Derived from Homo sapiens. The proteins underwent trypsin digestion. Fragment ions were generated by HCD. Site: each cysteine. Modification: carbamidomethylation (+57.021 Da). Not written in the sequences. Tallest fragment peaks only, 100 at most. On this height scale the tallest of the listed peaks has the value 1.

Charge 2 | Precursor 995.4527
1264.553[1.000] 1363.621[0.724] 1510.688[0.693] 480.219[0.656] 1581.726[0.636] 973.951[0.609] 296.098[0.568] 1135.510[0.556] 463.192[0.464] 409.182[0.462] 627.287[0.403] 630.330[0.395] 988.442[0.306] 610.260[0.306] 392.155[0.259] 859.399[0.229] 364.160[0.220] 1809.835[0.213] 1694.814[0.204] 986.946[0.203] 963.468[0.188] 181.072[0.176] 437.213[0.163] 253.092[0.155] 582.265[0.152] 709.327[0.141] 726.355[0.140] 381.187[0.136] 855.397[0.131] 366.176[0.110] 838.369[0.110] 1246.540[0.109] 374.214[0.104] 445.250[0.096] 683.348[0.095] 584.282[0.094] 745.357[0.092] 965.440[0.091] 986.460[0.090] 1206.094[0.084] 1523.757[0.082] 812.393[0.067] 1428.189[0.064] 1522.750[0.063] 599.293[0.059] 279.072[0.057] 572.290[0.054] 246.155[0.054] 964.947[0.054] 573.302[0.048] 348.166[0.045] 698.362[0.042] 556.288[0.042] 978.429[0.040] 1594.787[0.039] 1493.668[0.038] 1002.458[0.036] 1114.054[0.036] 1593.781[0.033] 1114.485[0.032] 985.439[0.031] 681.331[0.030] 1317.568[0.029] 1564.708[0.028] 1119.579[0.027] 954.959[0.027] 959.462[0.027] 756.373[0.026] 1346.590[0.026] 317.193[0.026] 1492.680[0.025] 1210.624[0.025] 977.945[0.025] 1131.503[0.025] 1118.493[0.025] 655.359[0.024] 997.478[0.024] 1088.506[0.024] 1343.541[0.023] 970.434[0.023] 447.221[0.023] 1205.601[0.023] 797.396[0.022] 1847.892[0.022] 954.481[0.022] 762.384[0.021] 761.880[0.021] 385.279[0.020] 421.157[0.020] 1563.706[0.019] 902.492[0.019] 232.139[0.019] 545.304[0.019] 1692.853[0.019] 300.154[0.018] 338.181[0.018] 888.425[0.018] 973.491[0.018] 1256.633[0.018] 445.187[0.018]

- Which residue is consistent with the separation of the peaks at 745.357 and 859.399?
  gap=114.042; residue=asparagine (N); residue mass=114.043

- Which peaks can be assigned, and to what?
  181.072 b1; 246.155 y2; 296.098 b2; 300.154 int DIA; 317.193 y3; 374.214 y4; 381.187 a3; 409.182 b3; 445.250 y5; 447.221 int DIAF; 480.219 b4; 556.288 y6-NH3; 599.293 a5; 627.287 b5; 630.330 y7; 698.362 a6; 726.355 b6; 745.357 y8; 855.397 b7; 859.399 y9; 970.434 y10-H2O; 986.946 prec-NH3++; 988.442 y10; 1002.458 b8; 1118.493 y11-NH3; 1131.503 b9; 1135.510 y11; 1246.540 y12-H2O; 1264.553 y12; 1343.541 b11-NH3; 1346.590 y13-NH3; 1363.621 y13; 1492.680 y14-H2O; 1493.668 y14-NH3; 1510.688 y14; 1563.706 y15-H2O; 1564.708 y15-NH3; 1581.726 y15; 1694.814 y16; 1809.835 y17

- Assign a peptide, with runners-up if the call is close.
  (+43.01)-HDIAFVEFENDGQAGAAR
Posterior probability: 99%

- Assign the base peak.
  Assignment for m/z 1264.553: y12, i.e. the last 12 residues (EFENDGQAGAAR), charge 1+.

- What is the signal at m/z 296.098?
  At m/z 296.098: b2, corresponding to the first 2 residues (HD), charge 1+.